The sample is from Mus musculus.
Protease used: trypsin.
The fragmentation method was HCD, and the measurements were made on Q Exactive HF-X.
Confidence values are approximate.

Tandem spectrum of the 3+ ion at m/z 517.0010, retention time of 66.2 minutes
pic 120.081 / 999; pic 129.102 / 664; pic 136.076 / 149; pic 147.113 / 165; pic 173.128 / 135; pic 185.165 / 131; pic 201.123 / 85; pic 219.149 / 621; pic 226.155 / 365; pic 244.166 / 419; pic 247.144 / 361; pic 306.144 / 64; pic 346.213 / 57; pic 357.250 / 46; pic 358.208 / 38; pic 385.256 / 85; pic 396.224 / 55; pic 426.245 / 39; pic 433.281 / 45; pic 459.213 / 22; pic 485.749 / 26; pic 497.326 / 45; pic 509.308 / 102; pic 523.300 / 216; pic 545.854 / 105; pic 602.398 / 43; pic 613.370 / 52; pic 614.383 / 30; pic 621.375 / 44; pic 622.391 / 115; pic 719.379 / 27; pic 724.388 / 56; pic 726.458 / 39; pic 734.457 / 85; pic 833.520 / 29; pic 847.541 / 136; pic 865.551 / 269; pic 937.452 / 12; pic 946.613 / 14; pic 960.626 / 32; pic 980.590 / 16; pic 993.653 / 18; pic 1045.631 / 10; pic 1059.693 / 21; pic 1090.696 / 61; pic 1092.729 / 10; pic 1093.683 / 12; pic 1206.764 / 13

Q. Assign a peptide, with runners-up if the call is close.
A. VFVLPKPAQVIIPK (0.99)

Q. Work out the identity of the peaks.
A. 120.081: F immonium, 129.102: y1-H2O, 147.113: y1, 219.149: a2, 226.155: y2-H2O, 244.166: y2, 247.144: b2, 346.213: b3, 357.250: y3, 396.224: int PAQV, 433.281: y8(2+), 497.326: y9(2+), 509.308: int PAQVI, 545.854: y10(2+), 602.398: y11(2+), 621.375: int PKPAQV, 622.391: int PAQVII, 865.551: y8, 980.590: b9, 993.653: y9, 1090.696: y10

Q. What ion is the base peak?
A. m/z 120.081 is due to F immonium, that is, the immonium ion of phenylalanine.

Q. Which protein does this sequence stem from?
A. Zinc finger, MYM-type 6 (Zmym6, Q8BS54), residues 524 to 537.